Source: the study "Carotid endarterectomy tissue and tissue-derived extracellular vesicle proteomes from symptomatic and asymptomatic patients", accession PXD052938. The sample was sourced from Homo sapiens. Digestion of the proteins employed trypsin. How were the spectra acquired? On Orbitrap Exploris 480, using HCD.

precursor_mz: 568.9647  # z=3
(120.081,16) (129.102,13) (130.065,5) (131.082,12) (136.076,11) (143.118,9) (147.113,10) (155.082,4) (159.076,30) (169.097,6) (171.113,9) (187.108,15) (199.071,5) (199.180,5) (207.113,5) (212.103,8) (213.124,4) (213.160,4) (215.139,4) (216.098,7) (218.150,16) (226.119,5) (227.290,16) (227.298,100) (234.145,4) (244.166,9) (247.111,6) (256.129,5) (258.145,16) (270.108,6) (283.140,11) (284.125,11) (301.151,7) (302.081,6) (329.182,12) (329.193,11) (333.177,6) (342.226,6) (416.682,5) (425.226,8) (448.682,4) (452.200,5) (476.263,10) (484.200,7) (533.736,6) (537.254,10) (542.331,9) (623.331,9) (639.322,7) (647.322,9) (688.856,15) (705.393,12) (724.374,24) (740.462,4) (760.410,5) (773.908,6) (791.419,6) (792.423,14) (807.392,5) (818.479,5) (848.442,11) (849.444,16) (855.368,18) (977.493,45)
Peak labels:
mz,ion
977.49,y9
159.08,b2
724.37,y13++
258.15,b3
218.15,y2
120.08,Imm-F
688.86,y12++
129.10,y1-H2O
131.08,a2
329.18,b4
147.11,y1
639.32,y11++
773.91,y14++
333.18,y3
Best candidate: TGVAVNK(+58.01)PAEFTVDAK
Match confidence: leaning
Close rivals: none close
Observed mass: 1703.872 Da